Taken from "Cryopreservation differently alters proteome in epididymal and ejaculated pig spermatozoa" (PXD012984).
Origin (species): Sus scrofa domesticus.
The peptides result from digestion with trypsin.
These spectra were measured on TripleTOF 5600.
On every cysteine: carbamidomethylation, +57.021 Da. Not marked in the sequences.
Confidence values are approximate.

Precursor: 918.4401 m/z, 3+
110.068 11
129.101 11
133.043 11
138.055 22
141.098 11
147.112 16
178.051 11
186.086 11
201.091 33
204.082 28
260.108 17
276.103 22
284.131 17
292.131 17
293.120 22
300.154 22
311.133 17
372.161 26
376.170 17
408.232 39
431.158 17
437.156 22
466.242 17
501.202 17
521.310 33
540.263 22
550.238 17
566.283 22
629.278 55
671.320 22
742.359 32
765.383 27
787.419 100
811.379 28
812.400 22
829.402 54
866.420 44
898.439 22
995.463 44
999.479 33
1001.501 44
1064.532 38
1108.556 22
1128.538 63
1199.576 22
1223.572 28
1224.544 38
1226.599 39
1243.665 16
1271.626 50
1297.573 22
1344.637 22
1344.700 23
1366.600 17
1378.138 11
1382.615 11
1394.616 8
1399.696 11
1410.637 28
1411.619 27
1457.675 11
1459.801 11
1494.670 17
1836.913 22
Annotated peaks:
y(1) 147.11
y(9) 2+ 540.26
y(12) 1411.62
b(3) 372.16
b(4) 501.20
b(5) 629.28
b(6) 742.36
b(9) 999.48
b(10) 1128.54
y(1)-H2O 129.10
y(12)-NH3 1394.62
y(13)-H2O 1494.67
b(7)-H2O 811.38
int. VAE 300.15
immonium H 110.07
immonium C(cam) 133.04
Peptide call: AYHEQLSVAEITTACFEPANQM(ox)VK
Certainty: 0.90
PTMs: oxidation on M22
Measured neutral mass: 2752.298 Da